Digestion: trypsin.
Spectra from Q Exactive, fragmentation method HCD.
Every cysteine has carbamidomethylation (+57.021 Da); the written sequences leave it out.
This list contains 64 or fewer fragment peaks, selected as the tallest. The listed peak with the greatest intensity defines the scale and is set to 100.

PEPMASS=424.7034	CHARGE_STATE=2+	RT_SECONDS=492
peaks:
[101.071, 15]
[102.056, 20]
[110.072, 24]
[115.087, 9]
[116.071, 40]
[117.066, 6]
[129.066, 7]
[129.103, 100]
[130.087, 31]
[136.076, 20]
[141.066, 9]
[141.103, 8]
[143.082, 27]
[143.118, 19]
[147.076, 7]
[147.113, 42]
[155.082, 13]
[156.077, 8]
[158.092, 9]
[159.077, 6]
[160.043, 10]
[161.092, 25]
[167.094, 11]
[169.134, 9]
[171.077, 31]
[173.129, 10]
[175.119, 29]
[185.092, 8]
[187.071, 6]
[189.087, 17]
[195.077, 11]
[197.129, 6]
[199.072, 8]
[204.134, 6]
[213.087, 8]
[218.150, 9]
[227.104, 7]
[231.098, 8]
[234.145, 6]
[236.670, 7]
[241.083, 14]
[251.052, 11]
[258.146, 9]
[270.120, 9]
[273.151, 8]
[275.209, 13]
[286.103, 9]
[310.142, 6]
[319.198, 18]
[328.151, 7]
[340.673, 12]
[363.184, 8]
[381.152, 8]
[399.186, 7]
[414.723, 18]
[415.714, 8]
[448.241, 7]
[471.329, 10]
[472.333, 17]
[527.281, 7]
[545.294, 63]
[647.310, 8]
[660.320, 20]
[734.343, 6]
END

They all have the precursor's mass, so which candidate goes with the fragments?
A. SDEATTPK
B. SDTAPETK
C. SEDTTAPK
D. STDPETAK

Best fit: D

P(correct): 0.99
Labelled peaks: [(129.103, "y1-H2O"), (545.294, "y5"), (147.113, "y1"), (171.077, "b2-H2O"), (130.087, "y1-NH3"), (161.092, "a2"), (102.056, "immonium E"), (660.320, "y6"), (319.198, "y3"), (189.087, "b2"), (218.150, "y2"), (286.103, "b3-H2O"), (273.151, "y5++"), (448.241, "y4"), (527.281, "y5-H2O"), (328.151, "int. PET"), (399.186, "int. PETA"), (310.142, "int. PET-H2O")]